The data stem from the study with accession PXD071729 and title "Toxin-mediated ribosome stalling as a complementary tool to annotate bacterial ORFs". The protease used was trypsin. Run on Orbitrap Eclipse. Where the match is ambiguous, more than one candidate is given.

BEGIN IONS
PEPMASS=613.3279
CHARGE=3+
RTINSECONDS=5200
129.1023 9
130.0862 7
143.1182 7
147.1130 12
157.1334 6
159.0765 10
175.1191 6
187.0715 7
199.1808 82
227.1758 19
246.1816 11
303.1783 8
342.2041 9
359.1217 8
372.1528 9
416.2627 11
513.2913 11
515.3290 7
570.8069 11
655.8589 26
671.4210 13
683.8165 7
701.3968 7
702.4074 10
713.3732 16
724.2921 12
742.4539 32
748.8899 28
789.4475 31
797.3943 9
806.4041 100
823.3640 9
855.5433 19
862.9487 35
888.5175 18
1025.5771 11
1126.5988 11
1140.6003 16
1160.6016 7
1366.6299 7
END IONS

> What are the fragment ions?
129.10 (y1-H2O) | 130.09 (y1-NH3) | 147.11 (y1) | 159.08 (int SA) | 187.07 (int DA) | 199.18 (a2) | 227.18 (b2) | 246.18 (y2) | 342.20 (b3) | 359.12 (int DADG) | 513.29 (y10^2) | 570.81 (y11^2) | 655.86 (y13^2) | 713.37 (y14^2) | 748.89 (y15^2) | 789.45 (y8) | 797.39 (y16-H2O^2) | 806.40 (y16^2) | 862.95 (y17^2) | 888.52 (y9) | 1025.58 (y10) | 1140.60 (y11)

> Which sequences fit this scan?
LLDADGIDHVSASLNAVK
Match confidence: 99%
Runners-up: none in contention

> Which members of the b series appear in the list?
b2 and b3.

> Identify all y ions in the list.
y1, y2, y8, y9, y10, y11, y13, y14, y15, y16 and y17.

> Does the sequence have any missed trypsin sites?
None were missed.